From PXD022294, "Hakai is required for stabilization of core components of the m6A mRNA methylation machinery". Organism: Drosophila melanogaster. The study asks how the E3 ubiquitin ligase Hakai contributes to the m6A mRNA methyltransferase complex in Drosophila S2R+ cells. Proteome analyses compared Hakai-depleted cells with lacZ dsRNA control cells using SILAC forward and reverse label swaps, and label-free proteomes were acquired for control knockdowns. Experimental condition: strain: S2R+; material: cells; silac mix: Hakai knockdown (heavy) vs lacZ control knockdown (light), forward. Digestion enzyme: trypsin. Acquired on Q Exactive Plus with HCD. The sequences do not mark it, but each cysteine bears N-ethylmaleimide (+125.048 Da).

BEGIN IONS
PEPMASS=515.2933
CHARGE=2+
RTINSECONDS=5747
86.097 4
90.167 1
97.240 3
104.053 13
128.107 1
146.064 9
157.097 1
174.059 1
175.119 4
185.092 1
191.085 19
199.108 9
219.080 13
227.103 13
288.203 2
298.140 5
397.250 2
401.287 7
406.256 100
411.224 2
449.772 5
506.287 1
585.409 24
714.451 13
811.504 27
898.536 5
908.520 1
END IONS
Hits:
1. MSPEAILLR: almost certain, 99%
Precursor error: +3.1 ppm | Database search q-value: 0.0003 | Precursor neutral mass: 1028.572 Da
Annotated peaks: 86.097 (Imm-L/I); 104.053 (Imm-M); 157.097 (internal SP-CO); 175.119 (y1+); 185.092 (internal SP); 191.085 (a2+); 199.108 (internal PE-CO); 219.080 (b2+); 227.103 (internal PE); 288.203 (y2+); 298.140 (internal PEA); 397.250 (y7-H2O++); 401.287 (y3+); 406.256 (y7++); 411.224 (internal PEAI); 449.772 (y8++); 506.287 (p-H2O++); 585.409 (y5+); 714.451 (y6+); 811.504 (y7+); 898.536 (y8+)